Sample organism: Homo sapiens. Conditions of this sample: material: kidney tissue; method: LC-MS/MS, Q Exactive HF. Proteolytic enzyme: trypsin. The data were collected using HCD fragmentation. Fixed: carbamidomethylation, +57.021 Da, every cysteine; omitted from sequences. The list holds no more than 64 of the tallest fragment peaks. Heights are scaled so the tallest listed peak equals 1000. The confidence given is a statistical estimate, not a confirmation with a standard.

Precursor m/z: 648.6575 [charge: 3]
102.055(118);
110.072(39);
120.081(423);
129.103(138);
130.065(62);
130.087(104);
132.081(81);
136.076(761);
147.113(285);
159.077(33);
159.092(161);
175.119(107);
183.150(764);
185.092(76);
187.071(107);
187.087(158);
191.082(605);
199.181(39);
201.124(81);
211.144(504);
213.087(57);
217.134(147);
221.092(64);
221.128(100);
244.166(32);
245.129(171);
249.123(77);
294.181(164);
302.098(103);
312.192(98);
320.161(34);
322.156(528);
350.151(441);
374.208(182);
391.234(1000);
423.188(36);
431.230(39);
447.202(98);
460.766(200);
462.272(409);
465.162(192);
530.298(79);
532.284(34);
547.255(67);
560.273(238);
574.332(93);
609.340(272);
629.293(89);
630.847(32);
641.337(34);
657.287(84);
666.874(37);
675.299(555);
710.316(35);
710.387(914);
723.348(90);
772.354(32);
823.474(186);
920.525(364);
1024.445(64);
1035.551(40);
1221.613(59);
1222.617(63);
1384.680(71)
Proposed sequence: YWPLYGEDPITFAPFK, 0.99
Modifications: none
Calculated mass: 1942.9505 Da
Bond coverage: 13 of 15
From protein: Tyrosine-protein phosphatase non-receptor type 12 (PTPN12, Q05209)
Protein's organism: Homo sapiens
Stretches of unproven order: Y1-W2, G6-E7
Annotated peaks: y1 (147.113); y2 (294.181); y3 (391.234); y4 (462.272); y5 (609.340); y6 (710.387); y7 (823.474); y8 (920.525); y8++ (460.766); y9 (1035.551); y11 (1221.613); y12 (1384.680); b2 (350.151); b3 (447.202); b5 (723.348); b8 (1024.445); y1-H2O (129.103); y1-NH3 (130.087); y3-NH3 (374.208); a2 (322.156); GE-CO internal (159.077); PL-CO internal (183.150); DP-CO internal (185.092); GE internal (187.071); PL internal (211.144); DP internal (213.087); PF-CO internal (217.134); YG internal (221.092); TF-CO internal (221.128); PF internal (245.129); TF internal (249.123); GED internal (302.098); PIT internal (312.192); TFA internal (320.161); PLYG internal (431.230); YGED internal (465.162); PITFA internal (530.298); PLYGE internal (560.273); PLYGED internal (675.299); immonium E (102.055); immonium F (120.081); immonium Y (136.076); immonium W (159.092); y11 M+1 (1222.617)